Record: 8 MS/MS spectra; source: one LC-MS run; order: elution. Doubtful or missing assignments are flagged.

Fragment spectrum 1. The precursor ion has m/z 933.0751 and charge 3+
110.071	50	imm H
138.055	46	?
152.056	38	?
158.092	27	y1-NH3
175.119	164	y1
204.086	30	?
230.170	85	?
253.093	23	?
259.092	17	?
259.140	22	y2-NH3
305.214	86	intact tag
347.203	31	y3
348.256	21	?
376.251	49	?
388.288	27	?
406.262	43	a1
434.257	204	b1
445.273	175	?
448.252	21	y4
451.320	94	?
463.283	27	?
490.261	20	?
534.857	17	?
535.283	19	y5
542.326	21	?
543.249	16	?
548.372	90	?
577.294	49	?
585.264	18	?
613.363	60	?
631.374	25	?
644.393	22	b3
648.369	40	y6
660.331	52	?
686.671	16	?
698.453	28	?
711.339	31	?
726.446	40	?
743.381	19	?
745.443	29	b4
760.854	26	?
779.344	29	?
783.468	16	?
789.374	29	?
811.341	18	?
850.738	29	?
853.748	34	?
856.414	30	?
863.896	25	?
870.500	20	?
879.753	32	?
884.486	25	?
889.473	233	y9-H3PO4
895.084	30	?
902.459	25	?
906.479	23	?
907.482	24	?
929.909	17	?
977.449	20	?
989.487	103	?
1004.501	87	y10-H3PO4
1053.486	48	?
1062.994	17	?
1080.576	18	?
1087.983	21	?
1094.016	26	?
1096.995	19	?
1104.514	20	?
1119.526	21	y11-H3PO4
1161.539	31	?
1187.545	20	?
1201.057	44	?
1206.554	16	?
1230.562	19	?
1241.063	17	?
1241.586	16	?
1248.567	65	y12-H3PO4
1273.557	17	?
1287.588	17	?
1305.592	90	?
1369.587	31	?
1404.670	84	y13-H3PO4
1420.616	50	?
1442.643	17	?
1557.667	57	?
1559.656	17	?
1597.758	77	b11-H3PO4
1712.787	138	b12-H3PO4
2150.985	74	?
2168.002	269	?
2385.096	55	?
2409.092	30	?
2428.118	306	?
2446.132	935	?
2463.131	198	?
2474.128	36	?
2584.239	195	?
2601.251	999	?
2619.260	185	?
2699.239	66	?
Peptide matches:
- (tmtpro)-EPLTMHS(ph)DREDDTAS(ph)ISTATR (about even, 55%)
- (tmtpro)-EPLTMHS(ph)DREDDT(ph)ASISTATR (less likely, 35%)
Localization is not certain.

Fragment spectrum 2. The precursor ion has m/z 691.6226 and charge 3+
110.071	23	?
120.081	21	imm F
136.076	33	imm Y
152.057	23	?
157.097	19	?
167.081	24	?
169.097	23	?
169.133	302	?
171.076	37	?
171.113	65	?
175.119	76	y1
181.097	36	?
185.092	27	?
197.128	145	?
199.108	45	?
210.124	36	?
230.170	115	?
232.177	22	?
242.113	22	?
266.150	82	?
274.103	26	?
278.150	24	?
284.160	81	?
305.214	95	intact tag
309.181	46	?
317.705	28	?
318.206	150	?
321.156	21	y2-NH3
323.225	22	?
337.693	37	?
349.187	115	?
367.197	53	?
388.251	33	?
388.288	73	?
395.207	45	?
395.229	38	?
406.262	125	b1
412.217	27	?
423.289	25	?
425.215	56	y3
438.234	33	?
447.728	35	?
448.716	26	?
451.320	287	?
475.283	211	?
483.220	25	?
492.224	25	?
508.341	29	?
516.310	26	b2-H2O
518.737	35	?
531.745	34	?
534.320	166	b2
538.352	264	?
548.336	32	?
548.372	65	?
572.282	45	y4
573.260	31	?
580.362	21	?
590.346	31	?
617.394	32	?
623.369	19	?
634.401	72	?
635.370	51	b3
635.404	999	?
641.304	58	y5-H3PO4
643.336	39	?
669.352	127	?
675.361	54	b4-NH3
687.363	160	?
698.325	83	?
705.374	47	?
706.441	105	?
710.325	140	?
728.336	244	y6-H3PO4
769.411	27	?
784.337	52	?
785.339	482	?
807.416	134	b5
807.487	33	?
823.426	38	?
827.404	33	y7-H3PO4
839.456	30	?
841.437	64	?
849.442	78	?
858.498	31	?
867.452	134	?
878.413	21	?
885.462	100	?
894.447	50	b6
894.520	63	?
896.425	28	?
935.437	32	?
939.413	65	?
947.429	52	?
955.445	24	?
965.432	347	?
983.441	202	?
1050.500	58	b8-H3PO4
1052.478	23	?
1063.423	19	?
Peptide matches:
- (tmtpro)-TQTGDSSS(ph)VSS(ph)FSYR (less likely, 35%)
- (tmtpro)-TQTGDSSS(ph)VS(ph)SFSYR (less likely, 25%)
- (tmtpro)-TQTGDSS(ph)SVSS(ph)FSYR (less likely, 20%)
- (tmtpro)-TQTGDSS(ph)SVS(ph)SFSYR (less likely, 15%)
Localization is not certain.

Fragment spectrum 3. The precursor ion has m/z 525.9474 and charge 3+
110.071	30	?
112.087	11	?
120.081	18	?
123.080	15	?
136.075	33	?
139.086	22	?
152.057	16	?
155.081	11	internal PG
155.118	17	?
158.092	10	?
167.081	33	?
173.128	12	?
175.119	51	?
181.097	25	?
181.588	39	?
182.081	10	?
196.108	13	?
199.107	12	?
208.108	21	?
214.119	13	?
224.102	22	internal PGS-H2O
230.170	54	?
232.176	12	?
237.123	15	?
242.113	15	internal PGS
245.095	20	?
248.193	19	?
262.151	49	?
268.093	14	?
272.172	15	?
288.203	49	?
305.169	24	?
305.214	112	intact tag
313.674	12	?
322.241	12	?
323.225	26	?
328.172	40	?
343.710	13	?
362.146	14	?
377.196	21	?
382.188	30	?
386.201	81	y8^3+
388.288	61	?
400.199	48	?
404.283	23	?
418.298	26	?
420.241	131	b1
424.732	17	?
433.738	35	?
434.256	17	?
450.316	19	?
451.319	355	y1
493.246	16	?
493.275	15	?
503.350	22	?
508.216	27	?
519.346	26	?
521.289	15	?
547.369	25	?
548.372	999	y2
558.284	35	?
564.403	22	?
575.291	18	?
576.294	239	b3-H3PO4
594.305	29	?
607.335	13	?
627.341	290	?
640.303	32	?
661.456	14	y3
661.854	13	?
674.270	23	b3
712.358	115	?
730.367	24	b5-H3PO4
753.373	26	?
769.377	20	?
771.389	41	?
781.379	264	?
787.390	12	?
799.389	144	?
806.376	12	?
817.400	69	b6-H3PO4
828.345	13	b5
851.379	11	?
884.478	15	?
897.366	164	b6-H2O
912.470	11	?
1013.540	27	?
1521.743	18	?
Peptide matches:
- (tmtpro)-DSS(ph)PGSLPK(tmtpro) (more likely than not, 75%)
- (tmtpro)-DS(ph)SPGSLPK(tmtpro) (less likely, 20%)
Localization is not certain.

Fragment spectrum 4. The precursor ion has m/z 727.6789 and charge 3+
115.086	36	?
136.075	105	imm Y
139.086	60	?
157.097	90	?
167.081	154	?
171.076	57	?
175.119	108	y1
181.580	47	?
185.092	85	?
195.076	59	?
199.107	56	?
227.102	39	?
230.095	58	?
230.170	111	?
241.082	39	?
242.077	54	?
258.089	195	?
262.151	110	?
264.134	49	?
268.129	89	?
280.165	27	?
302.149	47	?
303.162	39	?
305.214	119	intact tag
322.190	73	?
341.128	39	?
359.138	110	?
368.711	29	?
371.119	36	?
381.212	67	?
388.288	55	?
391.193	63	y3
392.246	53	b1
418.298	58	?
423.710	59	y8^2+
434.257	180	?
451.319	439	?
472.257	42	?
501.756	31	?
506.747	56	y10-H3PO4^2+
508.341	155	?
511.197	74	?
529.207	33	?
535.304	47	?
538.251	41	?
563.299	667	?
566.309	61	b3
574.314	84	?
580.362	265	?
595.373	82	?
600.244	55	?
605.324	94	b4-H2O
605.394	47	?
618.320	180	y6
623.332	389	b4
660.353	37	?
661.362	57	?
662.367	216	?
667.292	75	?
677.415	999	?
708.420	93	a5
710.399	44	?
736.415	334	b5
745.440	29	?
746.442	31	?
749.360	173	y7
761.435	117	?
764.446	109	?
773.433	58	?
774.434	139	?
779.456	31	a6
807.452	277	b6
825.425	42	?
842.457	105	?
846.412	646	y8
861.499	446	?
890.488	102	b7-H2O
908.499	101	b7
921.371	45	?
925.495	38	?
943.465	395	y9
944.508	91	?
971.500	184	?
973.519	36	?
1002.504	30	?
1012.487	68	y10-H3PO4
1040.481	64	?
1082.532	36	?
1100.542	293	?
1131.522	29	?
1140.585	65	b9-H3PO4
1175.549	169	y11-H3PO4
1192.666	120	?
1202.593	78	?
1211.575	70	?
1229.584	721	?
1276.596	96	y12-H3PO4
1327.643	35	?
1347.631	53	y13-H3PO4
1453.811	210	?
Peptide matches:
- (tmtpro)-SSSGLATYS(ph)PPMGAVSER (almost certain, 99%)
Modifications: a TMTpro tag on the N-terminus and phosphorylation on S9
Error: +0.2 ppm
Cleavages seen: 12 of 17

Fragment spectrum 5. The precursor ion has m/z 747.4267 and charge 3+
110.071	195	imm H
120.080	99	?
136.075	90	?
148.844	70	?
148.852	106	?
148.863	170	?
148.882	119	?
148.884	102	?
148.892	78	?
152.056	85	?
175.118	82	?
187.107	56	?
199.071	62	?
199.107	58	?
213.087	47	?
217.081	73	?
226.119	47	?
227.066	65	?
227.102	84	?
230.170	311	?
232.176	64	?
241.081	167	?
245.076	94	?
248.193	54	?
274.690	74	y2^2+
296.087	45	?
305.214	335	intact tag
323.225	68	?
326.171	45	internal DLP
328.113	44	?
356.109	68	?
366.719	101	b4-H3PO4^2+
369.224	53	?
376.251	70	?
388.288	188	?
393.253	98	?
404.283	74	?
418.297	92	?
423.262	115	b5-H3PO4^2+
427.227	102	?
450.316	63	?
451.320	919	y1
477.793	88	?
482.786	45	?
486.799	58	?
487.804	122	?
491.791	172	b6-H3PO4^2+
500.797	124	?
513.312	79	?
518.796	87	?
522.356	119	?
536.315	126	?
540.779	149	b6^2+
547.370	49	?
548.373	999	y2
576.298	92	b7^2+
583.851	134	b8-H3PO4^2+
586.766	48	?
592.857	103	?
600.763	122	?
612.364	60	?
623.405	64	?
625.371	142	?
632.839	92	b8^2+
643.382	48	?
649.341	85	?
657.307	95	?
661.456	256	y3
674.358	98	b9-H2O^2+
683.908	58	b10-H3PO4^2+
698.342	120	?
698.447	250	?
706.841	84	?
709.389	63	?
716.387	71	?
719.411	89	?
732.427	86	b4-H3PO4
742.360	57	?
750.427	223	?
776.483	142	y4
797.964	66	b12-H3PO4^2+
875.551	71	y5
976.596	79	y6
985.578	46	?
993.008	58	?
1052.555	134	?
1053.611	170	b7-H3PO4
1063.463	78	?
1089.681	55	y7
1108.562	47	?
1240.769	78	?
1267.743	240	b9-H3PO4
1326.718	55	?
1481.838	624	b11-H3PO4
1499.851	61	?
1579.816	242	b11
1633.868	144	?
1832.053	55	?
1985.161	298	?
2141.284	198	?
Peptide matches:
- (tmtpro)-TRTS(ph)LHALTVDLPK(tmtpro) (about even, 45%)
- (tmtpro)-T(ph)RTSLHALTVDLPK(tmtpro) (less likely, 35%)
- (tmtpro)-TRT(ph)SLHALTVDLPK(tmtpro) (less likely, 20%)
Localization is not certain.

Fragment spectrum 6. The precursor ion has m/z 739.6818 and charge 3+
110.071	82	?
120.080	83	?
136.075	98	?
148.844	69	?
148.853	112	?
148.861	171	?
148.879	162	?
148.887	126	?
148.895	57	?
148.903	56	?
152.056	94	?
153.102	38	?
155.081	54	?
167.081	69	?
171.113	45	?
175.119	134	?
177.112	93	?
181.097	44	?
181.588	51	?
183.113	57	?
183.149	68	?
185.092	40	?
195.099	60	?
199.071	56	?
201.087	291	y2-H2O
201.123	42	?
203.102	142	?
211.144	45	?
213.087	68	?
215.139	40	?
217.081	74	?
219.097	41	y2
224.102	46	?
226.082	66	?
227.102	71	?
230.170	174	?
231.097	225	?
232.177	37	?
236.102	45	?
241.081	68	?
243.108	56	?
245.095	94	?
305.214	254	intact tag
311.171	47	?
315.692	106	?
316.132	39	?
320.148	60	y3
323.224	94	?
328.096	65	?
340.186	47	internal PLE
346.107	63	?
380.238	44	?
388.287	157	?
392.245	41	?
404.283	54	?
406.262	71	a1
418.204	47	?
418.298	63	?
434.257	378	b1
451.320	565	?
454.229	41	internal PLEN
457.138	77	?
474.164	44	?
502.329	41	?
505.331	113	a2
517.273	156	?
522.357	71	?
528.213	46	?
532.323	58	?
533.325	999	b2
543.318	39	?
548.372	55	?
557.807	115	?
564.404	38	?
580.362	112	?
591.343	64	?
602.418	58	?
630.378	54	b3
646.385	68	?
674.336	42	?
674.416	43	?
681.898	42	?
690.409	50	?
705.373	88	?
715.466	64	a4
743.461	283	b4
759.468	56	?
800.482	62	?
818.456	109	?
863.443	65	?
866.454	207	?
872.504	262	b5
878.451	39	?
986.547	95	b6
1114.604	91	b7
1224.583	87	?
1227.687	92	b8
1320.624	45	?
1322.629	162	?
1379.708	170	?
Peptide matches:
- (tmtpro)-EVPLENQLQS(ph)M(ox)EVTEA (highly likely, 90%)
- (tmtpro)-EVPLENQLQSM(ox)EVT(ph)EA (less likely, 10%)
Localization is not certain.
Modifications: a TMTpro tag on the N-terminus, phosphorylation on S10 and oxidation on M11
Error: -0.4 ppm
Cleavages seen: 10 of 15

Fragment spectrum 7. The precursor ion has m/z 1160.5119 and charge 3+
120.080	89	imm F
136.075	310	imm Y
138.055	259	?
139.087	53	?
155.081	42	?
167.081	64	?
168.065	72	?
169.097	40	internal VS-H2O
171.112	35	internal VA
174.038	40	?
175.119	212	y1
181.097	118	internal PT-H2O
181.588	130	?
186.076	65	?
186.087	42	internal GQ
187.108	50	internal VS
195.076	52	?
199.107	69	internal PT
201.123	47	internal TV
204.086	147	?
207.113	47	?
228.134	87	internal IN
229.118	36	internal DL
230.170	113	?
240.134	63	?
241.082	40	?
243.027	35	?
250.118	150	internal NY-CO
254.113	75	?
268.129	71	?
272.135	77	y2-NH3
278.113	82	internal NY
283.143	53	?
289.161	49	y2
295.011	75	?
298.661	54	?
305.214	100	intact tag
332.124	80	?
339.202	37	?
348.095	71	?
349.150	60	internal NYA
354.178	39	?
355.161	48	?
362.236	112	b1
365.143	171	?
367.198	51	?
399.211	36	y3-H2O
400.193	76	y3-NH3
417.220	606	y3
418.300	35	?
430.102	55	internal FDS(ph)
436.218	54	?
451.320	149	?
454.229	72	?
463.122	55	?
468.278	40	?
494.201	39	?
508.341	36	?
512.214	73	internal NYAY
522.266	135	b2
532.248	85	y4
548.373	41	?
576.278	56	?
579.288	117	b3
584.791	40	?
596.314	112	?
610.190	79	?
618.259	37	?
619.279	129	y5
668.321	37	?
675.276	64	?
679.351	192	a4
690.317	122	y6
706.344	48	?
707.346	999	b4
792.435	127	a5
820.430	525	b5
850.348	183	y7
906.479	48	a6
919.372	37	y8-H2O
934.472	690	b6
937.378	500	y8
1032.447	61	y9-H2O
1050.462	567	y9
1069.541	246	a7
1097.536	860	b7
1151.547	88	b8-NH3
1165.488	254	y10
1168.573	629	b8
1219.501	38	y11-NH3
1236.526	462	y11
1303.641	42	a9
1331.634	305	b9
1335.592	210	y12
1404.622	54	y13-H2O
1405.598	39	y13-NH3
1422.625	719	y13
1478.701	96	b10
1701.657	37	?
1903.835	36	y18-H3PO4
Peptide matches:
- (tmtpro)-GC(cam)GQINYAYFDS(ph)PTVSVADLSC(cam)ASDQNR (highly likely, 95%)
Modifications: a TMTpro tag on the N-terminus, carbamidomethylation on C2, phosphorylation on S12 and carbamidomethylation on C22
Error: +0.2 ppm
Cleavages seen: 23 of 27

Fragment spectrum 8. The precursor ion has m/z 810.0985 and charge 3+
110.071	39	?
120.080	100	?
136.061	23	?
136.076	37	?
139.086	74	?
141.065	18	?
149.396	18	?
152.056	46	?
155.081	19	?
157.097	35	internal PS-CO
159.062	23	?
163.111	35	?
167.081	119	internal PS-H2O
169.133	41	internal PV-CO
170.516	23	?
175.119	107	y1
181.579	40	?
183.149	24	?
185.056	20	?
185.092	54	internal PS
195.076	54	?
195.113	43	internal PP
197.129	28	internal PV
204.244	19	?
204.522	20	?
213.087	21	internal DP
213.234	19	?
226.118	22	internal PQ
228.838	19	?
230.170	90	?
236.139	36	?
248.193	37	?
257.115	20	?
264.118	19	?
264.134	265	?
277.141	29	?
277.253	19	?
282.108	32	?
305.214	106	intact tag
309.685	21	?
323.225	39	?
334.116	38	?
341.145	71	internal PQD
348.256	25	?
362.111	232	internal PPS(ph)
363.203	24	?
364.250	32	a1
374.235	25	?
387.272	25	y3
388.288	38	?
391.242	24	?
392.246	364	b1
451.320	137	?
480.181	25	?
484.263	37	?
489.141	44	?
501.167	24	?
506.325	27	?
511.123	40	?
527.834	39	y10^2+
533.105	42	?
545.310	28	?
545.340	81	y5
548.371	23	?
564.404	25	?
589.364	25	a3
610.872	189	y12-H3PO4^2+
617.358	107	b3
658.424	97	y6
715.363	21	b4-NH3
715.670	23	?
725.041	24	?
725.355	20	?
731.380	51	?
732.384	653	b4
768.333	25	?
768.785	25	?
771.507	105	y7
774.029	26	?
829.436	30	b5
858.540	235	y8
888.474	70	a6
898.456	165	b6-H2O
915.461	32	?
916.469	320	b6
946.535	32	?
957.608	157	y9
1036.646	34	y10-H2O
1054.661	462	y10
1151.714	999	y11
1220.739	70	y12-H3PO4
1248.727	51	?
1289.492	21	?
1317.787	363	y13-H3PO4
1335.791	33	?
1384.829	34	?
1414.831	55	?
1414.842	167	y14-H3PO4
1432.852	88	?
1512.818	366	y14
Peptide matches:
- (tmtpro)-SPQDPSPPS(ph)PPVSLISALVR (almost certain, 98%)
Modifications: a TMTpro tag on the N-terminus and phosphorylation on S9
Error: +0.1 ppm
Cleavages seen: 14 of 19

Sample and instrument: The sample comes from Mus musculus. Recorded for this sample: material: chondrocytes; extract: phosphopeptide enriched (Fe-NTA); fraction: 05. The peptides come from proteins digested with trypsin. The instrument was Orbitrap Fusion Lumos.